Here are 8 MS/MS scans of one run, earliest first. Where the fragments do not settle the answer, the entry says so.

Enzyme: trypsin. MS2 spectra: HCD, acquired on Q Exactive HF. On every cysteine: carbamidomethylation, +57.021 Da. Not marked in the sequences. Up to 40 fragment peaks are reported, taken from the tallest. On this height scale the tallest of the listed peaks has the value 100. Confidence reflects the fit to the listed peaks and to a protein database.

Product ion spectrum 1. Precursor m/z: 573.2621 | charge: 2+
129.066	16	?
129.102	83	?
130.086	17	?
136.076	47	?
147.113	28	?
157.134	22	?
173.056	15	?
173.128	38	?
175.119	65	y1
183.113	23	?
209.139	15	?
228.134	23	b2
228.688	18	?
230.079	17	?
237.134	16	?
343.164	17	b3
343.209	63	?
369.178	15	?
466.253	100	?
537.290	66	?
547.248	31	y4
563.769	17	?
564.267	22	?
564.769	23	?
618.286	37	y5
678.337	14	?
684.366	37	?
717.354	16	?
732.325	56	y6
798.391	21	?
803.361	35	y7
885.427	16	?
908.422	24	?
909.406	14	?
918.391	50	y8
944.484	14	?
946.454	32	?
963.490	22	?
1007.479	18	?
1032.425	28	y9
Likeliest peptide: LNDANAEND(+14.02)R, 0.45 / LNDANAE(+14.02)NDR, 0.40
The doubt is over which residue is modified.

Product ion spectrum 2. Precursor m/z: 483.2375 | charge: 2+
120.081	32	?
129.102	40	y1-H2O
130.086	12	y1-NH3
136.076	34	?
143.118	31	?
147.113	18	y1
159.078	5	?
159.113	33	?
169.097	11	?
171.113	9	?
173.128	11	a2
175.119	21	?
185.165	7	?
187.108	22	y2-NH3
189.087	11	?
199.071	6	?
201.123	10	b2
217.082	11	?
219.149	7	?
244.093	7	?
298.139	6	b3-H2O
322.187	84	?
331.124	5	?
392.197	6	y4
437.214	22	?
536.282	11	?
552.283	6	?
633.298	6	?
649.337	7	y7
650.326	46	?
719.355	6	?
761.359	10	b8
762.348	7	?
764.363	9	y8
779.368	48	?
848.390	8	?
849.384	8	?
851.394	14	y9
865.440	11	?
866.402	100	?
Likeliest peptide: LSDGSLGMGK picked at isotope +1, 0.90

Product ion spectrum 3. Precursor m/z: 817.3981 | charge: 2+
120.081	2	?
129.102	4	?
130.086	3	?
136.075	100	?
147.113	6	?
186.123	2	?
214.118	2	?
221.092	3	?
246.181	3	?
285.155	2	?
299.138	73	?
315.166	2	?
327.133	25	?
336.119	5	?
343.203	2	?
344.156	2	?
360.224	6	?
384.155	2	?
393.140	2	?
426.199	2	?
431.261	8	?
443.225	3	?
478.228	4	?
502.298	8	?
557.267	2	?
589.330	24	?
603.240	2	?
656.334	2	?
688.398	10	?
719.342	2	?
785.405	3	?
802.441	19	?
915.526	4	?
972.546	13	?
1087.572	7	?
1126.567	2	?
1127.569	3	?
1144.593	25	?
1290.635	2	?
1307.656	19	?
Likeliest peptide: none found

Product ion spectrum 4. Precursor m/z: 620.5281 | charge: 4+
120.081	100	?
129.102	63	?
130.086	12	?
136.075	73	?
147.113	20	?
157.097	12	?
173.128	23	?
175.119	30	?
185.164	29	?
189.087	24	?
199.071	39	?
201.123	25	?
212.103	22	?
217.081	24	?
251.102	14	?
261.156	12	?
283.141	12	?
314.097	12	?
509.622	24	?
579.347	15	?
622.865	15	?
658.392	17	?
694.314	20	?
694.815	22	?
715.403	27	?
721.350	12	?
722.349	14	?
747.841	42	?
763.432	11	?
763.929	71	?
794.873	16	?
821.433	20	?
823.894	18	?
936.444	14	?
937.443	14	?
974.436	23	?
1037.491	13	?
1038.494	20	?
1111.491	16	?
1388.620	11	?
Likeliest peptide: unidentified

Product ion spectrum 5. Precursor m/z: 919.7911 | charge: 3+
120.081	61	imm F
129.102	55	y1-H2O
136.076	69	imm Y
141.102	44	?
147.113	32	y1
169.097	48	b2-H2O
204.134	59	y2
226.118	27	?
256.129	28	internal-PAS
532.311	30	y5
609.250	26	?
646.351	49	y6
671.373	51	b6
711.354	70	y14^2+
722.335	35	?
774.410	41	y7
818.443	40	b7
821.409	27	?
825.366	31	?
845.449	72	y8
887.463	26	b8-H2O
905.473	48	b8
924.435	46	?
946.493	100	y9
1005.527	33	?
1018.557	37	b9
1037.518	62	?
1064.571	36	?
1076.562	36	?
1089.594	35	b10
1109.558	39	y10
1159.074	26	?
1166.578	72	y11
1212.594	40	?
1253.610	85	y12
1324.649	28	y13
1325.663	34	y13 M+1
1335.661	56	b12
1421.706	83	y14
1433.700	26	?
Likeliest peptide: VSDKQIFSLAMDPASGYTAQNTNLGK picked at isotope +1, 0.99

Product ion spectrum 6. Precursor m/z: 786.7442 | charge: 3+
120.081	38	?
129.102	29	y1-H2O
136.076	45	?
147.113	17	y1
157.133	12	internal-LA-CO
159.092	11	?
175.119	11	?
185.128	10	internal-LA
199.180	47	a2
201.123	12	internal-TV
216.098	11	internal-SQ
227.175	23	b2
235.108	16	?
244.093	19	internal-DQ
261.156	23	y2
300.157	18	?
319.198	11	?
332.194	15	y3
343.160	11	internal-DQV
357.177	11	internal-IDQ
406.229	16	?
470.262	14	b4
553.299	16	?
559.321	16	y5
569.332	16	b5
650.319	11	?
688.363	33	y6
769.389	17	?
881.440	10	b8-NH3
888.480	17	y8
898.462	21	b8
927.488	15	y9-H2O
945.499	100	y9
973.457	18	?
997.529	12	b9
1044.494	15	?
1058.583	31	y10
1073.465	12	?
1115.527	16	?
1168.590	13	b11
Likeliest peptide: IIDQVNSQVGNMLGTVENLANK picked at isotope +1, 0.99

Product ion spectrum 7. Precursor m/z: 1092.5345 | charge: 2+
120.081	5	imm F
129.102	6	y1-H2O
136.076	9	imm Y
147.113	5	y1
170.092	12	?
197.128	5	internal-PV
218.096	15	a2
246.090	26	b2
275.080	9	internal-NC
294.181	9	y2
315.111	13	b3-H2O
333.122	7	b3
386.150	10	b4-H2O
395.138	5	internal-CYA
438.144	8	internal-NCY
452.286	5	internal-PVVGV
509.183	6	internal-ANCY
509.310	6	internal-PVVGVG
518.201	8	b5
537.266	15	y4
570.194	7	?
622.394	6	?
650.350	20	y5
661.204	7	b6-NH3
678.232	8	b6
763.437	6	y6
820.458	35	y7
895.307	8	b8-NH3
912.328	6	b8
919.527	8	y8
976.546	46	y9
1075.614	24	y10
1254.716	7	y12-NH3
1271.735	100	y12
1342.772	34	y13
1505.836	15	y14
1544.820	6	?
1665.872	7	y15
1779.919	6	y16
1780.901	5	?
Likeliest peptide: NMSANCYAPVVGVGILNEFK picked at isotope +1, 0.50 / NMSANCYAPVVGVGLLNEFK picked at isotope +1, 0.50
I/L variants: identical fragment masses.

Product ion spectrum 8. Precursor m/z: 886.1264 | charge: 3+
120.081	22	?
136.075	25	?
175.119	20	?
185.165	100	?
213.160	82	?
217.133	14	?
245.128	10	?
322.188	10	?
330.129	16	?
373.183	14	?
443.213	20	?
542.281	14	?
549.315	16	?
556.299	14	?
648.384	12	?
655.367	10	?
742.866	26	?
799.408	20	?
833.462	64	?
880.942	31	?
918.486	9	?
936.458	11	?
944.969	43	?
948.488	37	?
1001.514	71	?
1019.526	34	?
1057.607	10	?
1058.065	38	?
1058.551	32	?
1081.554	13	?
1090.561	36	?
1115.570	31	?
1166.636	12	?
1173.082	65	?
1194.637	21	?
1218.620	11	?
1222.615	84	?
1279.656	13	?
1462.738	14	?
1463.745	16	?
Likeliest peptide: unidentified